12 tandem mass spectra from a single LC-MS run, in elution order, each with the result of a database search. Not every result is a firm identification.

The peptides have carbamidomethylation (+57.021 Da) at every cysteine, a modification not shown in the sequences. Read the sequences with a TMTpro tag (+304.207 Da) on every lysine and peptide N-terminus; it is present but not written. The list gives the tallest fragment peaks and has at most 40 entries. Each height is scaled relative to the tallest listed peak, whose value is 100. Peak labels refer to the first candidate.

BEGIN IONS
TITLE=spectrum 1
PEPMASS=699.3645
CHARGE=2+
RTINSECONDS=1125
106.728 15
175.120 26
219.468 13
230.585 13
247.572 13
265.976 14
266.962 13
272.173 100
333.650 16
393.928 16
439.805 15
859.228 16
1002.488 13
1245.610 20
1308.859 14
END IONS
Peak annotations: no assignments
Candidate: none found

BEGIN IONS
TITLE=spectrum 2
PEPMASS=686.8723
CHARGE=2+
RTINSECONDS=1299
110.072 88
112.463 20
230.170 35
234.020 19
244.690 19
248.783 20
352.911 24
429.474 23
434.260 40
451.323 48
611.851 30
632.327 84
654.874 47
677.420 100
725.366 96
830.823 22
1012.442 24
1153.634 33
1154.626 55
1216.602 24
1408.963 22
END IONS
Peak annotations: no assignments
Candidate: none found

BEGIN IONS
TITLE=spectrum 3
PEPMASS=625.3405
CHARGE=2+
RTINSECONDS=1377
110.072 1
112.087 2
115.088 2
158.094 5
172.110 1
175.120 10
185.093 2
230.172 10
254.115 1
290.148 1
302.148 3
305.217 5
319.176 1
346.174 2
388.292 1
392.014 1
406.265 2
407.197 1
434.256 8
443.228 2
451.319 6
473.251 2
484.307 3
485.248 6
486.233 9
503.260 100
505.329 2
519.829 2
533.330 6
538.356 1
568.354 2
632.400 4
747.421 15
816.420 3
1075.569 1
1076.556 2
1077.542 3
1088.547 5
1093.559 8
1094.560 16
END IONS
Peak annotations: 175.120 = y1, 319.176 = y3, 503.260 = y5, 816.420 = y8, 434.256 = b1, 533.330 = b2, 632.400 = b3, 747.421 = b4, 1075.569 = b8, 158.094 = y1-NH3, 302.148 = y3-NH3, 485.248 = y5-H2O, 486.233 = y5-NH3, 406.265 = a1, 505.329 = a2, 185.093 = internal PS, 112.087 = R-NH3 immonium, 305.217 = cleaved tag
Candidate: EVVDPSSGR
Confidence in the match: fair, 80%
Also possible: none of these (speculative, 20%)

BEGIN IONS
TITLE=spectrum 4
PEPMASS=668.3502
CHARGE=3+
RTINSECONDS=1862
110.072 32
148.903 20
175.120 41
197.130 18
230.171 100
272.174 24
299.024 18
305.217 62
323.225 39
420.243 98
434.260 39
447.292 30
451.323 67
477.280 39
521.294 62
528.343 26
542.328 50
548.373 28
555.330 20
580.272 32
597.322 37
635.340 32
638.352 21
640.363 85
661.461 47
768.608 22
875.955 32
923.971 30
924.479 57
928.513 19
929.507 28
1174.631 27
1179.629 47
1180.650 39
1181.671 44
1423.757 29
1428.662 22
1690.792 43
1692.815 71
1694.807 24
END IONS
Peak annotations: 451.323 = y1, 548.373 = y2, 542.328 = y6(2+), 1423.757 = y9, 420.243 = b1, 580.272 = b2, 1180.650 = y7-H2O, 305.217 = cleaved tag
Candidate: DCPQDFMTRPK
Confidence in the match: fair, 65%
Also possible: none of these (speculative, 35%)

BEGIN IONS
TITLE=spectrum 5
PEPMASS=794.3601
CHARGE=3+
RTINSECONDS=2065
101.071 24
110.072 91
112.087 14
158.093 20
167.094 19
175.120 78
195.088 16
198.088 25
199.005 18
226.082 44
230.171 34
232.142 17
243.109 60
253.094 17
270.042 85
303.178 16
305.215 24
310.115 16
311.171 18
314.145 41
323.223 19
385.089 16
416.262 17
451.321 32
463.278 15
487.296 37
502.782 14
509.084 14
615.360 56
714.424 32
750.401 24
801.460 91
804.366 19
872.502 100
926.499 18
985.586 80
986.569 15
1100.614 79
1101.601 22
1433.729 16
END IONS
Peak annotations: no assignments
Candidate: no reliable match

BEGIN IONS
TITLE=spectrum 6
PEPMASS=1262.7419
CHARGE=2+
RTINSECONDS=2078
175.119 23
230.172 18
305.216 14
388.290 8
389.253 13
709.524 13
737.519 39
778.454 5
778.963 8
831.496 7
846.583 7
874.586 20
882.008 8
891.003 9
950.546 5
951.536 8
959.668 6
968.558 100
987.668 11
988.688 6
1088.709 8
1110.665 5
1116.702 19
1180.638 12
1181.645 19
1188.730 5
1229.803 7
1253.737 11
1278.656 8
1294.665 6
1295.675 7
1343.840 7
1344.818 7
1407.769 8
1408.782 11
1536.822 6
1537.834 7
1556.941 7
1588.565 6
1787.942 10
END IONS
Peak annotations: 175.119 = y1, 389.253 = y3, 831.496 = y7, 968.558 = y8, 1180.638 = y10, 1294.665 = y11, 1407.769 = y12, 1536.822 = y13, 737.519 = b1, 874.586 = b2, 987.668 = b3, 1116.702 = b4, 1229.803 = b5, 1343.840 = b6, 778.454 = b8(2+), 950.546 = y8-H2O, 951.536 = y8-NH3, 882.008 = b10-NH3(2+), 709.524 = a1, 846.583 = a2, 959.668 = a3, 1088.709 = a4, 1253.737 = precursor-NH3(2+), 305.216 = cleaved tag, 1181.645 = y10 13C, 1295.675 = y11 13C, 1408.782 = y12 13C, 1537.834 = y13 13C
Candidate: KHLEINPDHSIIETLR at M+1
Confidence in the match: good, 90%
Modified residues: only the fixed ones
Elemental formula: C100[13C]14H189N27[15N]4O32
Theoretical neutral mass: 2522.4466 Da
Explained intensity: 81%
Bonds covered: 10 of 15
Order taken from the database: P7-D8, S10-E13, T14-L15

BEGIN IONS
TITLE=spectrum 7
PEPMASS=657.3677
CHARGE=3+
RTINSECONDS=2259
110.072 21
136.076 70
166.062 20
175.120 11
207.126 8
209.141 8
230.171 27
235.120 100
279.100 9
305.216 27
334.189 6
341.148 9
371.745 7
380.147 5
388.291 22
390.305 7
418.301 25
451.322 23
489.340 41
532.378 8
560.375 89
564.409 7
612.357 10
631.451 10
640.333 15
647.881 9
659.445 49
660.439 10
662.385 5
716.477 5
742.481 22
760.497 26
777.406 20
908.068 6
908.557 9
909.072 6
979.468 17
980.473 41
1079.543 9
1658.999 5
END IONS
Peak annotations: no assignments
Candidate: no reliable match

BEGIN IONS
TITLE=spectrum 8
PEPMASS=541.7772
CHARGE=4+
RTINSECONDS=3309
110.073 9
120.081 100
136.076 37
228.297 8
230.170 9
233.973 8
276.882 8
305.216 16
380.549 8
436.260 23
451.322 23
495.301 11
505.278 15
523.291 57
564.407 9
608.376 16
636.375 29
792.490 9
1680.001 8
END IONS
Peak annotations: no assignments
Candidate: unknown

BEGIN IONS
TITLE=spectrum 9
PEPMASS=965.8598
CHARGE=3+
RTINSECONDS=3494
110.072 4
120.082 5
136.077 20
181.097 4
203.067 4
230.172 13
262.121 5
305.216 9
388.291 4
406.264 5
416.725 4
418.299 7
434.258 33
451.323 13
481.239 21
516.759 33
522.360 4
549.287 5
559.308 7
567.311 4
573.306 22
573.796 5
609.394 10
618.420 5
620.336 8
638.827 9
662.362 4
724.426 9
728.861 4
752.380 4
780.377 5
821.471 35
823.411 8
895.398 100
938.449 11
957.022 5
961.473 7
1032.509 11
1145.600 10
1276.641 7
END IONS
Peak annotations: no assignments
Candidate: no confident match

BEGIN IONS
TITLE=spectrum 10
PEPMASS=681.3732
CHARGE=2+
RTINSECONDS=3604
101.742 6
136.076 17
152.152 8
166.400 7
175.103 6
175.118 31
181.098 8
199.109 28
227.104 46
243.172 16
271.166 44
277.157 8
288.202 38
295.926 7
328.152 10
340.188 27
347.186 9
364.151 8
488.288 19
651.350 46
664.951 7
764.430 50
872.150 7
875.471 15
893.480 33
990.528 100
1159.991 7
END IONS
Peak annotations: no assignments
Candidate: unknown

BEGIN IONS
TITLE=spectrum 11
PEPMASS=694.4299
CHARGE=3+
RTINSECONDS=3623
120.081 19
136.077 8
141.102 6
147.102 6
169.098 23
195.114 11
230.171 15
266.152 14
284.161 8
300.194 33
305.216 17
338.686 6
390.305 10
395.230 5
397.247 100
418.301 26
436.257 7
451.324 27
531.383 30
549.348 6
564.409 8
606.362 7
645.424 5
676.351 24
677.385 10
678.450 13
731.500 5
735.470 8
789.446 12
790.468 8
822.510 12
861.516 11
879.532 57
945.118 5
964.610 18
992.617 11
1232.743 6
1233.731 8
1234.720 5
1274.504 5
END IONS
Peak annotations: 451.324 = y1, 564.409 = y2, 676.351 = b3, 789.446 = b4, 120.081 = F immonium, 305.216 = cleaved tag
Candidate: EQNILAQVFGILK
Confidence in the match: tentative, 55%
Also possible: none of these (tentative, 45%)

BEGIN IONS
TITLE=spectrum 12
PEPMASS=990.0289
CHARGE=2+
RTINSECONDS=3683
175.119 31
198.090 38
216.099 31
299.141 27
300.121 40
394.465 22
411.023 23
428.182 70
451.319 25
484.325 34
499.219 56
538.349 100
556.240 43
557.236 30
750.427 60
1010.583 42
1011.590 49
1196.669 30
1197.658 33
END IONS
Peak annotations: no assignments
Candidate: unidentified

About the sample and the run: This sample is of Mus musculus origin. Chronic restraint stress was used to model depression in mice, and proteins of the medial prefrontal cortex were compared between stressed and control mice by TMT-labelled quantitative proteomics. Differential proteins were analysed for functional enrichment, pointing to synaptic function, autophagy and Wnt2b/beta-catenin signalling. Sample conditions: material: medial prefrontal cortex. The peptides result from digestion with trypsin. Instrument: Orbitrap Fusion Lumos.